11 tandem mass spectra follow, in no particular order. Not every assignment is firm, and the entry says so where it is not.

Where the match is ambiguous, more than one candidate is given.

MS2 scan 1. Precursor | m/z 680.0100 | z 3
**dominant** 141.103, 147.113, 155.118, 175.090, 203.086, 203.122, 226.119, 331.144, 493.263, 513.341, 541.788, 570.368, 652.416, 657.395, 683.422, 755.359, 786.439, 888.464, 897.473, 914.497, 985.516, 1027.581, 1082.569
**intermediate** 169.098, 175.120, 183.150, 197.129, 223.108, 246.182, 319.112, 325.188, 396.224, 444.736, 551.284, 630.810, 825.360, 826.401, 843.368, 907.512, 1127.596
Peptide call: no peptide assigned
Neutral mass: 2037.008 Da

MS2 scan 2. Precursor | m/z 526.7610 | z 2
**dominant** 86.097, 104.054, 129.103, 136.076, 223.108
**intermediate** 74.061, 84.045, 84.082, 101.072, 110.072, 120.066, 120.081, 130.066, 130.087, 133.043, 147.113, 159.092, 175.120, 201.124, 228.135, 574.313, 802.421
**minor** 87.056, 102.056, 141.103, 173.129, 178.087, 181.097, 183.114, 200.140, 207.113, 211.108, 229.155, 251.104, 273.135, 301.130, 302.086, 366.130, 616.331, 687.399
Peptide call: SYDINWVR
Match probability: 0.65
Competing matches: something else (0.35)
Neutral mass: 1051.507 Da
Explained peaks: imm. L/I at 86.097, imm. N at 87.056, imm. Y at 136.076, imm. W at 159.092, y1+ at 175.120, int(IN-CO) at 200.140, a2+ at 223.108, int(IN) at 228.135, b2+ at 251.104, int(NW-CO) at 273.135, int(NW) at 301.130, b3+ at 366.130, y4+ at 574.313, y5+ at 687.399, y6+ at 802.421

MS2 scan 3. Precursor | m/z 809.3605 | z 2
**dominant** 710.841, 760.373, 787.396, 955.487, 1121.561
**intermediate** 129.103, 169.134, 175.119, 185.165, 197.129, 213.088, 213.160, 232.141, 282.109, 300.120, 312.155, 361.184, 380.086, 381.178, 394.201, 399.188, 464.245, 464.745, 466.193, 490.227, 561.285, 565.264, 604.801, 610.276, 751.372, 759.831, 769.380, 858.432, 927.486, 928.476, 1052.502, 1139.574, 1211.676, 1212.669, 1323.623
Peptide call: VPDSPS[Phospho]PAPSLEEGR
Match probability: 0.99
Calculated mass: 1616.7083 Da
Neutral mass: 1616.706 Da
Explained peaks: a2+ at 169.134, y1+ at 175.119, b2+ at 197.129, int(PD) at 213.088, y2+ at 232.141, int(PDS-H2O) at 282.109, int(PDS) at 300.120, b3+ at 312.155, y3+ at 361.184, b4-H2O+ at 381.178, y7++ at 394.201, b4+ at 399.188, y4+ at 490.227, y11-H3PO4++ at 561.285, b6-H3PO4+ at 565.264, y12-H3PO4++ at 604.801, y11++ at 610.276, y14-H3PO4++ at 710.841, y14++ at 759.831, parent-H3PO4++ at 760.373, y7-H2O+ at 769.380, y7+ at 787.396, y8+ at 858.432, y9+ at 955.487, y11-H3PO4+ at 1121.561, y13-H3PO4+ at 1323.623

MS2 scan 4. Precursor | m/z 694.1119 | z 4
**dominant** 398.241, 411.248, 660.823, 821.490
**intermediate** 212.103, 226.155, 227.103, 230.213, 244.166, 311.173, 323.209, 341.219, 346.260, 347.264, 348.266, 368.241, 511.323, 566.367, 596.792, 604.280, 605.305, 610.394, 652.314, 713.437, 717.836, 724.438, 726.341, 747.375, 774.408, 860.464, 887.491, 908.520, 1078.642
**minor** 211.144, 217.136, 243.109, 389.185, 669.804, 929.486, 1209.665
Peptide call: IPVHQN[Deamidated]GLSMNQMLMGLSPNVLPGPK
Match probability: 0.80
Competing matches: IPVHQ[Deamidated]NGLSMNQMLMGLSPNVLPGPK (0.10)
Neutral mass: 2772.418 Da
Explained peaks for the first candidate: b2+ at 211.144, int(PN) at 212.103, y2-H2O+ at 226.155, int(NQ) at 243.109, y2+ at 244.166, int(PNV) at 311.173, int(GLSM) at 389.185, y4+ at 398.241, y8++ at 411.248, y5+ at 511.323, b11++ at 596.792, y6+ at 610.394, b12-NH3++ at 652.314, b12++ at 660.823, b13-NH3++ at 717.836, y7+ at 724.438, b13++ at 726.341, b7+ at 747.375, y8+ at 821.490, b8+ at 860.464, y9+ at 908.520, b9-H2O+ at 929.486, y12+ at 1209.665

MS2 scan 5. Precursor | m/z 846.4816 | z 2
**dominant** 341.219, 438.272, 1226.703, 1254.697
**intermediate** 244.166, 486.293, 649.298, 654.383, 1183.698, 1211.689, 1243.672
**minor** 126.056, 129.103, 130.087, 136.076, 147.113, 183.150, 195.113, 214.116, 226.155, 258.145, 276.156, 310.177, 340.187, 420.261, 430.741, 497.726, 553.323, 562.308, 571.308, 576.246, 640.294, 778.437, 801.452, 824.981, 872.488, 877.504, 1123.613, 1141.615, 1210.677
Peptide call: GRPK[Carbamyl]APQVYTIPPPK
Match probability: 0.85
Competing matches: [Carbamyl]-GRPKAPQVYTIPPPK (0.05)
Calculated mass: 1690.9519 Da
Neutral mass: 1690.949 Da
Explained peaks for the first candidate: y1-H2O+ at 129.103, y1-NH3+ at 130.087, imm. Y at 136.076, y1+ at 147.113, int(PP) at 195.113, y2-H2O+ at 226.155, y2+ at 244.166, y3+ at 341.219, y4-H2O+ at 420.261, b8-NH3++ at 430.741, y4+ at 438.272, b5+ at 553.323, b10-H2O++ at 562.308, b10++ at 571.308, b7+ at 778.437, b8+ at 877.504, b10-H2O+ at 1123.613, b10+ at 1141.615, y11+ at 1210.677, a11+ at 1226.703, b11+ at 1254.697

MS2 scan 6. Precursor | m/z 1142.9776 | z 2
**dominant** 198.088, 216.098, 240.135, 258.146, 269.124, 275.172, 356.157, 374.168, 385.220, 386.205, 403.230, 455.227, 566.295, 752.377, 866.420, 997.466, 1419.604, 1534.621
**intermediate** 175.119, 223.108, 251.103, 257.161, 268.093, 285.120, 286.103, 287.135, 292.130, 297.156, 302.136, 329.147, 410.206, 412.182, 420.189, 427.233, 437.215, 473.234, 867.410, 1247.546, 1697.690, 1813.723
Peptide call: ASQSVDYDGDSYMNWYQQK
Match probability: 0.99
Calculated mass: 2283.9379 Da
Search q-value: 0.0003
Neutral mass: 2283.941 Da
Explained peaks: int(SQ-H2O) at 198.088, int(SQ) at 216.098, int(SY-CO) at 223.108, int(SY) at 251.103, y2-H2O+ at 257.161, y2-NH3+ at 258.146, b3-H2O+ at 269.124, y2+ at 275.172, b3+ at 287.135, int(YQ) at 292.130, int(SVD) at 302.136, b4-H2O+ at 356.157, b4+ at 374.168, y3-H2O+ at 385.220, y3-NH3+ at 386.205, y3+ at 403.230, int(YQQ) at 420.189, b5-H2O+ at 455.227, b5+ at 473.234, y4+ at 566.295, y5+ at 752.377, y6+ at 866.420, y7+ at 997.466, y9+ at 1247.546, y11+ at 1419.604, y12+ at 1534.621, y13+ at 1697.690

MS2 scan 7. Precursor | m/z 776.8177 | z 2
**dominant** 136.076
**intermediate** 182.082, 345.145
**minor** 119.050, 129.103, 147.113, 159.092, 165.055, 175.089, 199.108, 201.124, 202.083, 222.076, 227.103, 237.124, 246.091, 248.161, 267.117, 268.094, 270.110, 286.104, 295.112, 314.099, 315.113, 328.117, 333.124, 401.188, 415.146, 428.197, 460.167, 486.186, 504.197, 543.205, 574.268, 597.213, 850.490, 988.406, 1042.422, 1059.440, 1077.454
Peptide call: MNSLQTDDTAMYY
Match probability: 0.99
Calculated mass: 1551.6221 Da
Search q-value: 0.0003
Neutral mass: 1551.621 Da
Explained peaks: imm. Y at 136.076, y1+ at 182.082, int(SL) at 201.124, int(NS) at 202.083, b2+ at 246.091, int(MY-CO) at 267.117, int(MY) at 295.112, b3-H2O+ at 315.113, b3+ at 333.124, y2+ at 345.145, b4-H2O+ at 428.197, int(QTDD) at 460.167, b5+ at 574.268, b9-H2O+ at 988.406, b10-H2O+ at 1059.440, b10+ at 1077.454

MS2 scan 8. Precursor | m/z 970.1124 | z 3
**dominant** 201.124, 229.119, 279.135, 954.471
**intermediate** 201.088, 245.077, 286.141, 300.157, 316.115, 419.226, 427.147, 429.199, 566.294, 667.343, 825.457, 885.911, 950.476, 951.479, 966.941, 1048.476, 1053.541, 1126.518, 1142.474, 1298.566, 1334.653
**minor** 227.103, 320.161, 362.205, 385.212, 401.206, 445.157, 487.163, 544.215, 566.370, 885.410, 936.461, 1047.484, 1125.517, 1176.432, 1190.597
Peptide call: no confident match
Neutral mass: 2907.315 Da

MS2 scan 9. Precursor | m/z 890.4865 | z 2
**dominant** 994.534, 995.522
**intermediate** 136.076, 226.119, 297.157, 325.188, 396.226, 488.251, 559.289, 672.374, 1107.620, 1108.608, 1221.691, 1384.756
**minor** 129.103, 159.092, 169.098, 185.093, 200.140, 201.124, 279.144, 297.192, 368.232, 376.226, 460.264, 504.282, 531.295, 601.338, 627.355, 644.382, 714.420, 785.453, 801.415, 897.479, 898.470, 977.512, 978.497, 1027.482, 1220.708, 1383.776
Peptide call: APQVYILPPPAEQ[Deamidated]LSR
Match probability: 0.75
Competing matches: something else (0.25)
Neutral mass: 1778.958 Da
Explained peaks: imm. Y at 136.076, b2+ at 169.098, int(LS) at 201.124, int(PQ) at 226.119, b3-H2O+ at 279.144, b3+ at 297.157, int(PQV) at 325.188, a4+ at 368.232, int(VYI) at 376.226, b4+ at 396.226, int(PQVY) at 488.251, y4+ at 504.282, a5+ at 531.295, b5+ at 559.289, int(PQVYI) at 601.338, a6+ at 644.382, b6+ at 672.374, int(PQVYIL) at 714.420, b7+ at 785.453, y7+ at 801.415, y8+ at 898.470, y9-H2O+ at 977.512, y9-NH3+ at 978.497, y9+ at 995.522, y10+ at 1108.608, y11+ at 1221.691, y12+ at 1384.756

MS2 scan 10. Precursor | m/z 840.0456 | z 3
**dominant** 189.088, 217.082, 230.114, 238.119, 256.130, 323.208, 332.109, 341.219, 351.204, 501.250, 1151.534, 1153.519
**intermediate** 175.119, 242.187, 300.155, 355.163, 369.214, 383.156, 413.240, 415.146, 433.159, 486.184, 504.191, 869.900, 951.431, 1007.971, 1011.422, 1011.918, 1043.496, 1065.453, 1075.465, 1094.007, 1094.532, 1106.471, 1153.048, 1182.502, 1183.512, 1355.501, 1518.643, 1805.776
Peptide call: SEDTALYYC[Carbamidomethyl]AIIYYGNLYYY
Match probability: 0.50
Competing matches: something else (0.50)
Neutral mass: 2517.115 Da
Explained peaks: a2+ at 189.088, b2+ at 217.082, b3+ at 332.109, b4-H2O+ at 415.146, b4+ at 433.159, b5-H2O+ at 486.184, b5+ at 504.191

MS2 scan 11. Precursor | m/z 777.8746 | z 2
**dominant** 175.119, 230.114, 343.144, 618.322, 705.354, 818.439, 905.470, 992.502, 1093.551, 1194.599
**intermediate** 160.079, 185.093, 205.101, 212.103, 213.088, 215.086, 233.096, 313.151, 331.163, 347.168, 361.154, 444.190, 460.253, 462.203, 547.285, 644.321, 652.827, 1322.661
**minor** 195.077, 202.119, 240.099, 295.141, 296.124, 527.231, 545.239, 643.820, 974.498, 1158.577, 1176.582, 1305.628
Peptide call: MTQTTSSLSASLGDR
Match probability: 0.99
Calculated mass: 1553.7355 Da
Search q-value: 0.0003
Neutral mass: 1553.735 Da
Explained peaks: y1+ at 175.119, int(TQ-CO) at 202.119, a2+ at 205.101, int(TQ-H2O) at 212.103, b2-H2O+ at 215.086, int(TQ) at 230.114, b2+ at 233.096, int(TQT-H2O) at 313.151, int(TQT) at 331.163, b3-H2O+ at 343.144, y3+ at 347.168, b3+ at 361.154, b4-H2O+ at 444.190, y4+ at 460.253, b4+ at 462.203, b5-H2O+ at 545.239, y5+ at 547.285, y6+ at 618.322, y13-H2O++ at 652.827, y7+ at 705.354, y8+ at 818.439, y9+ at 905.470, y10-H2O+ at 974.498, y10+ at 992.502, y11+ at 1093.551, y12-H2O+ at 1176.582, y12+ at 1194.599, y13-NH3+ at 1305.628, y13+ at 1322.661

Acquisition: Proteolysis was carried out with trypsin. Fragmentation by HCD; spectra measured on Q Exactive HF.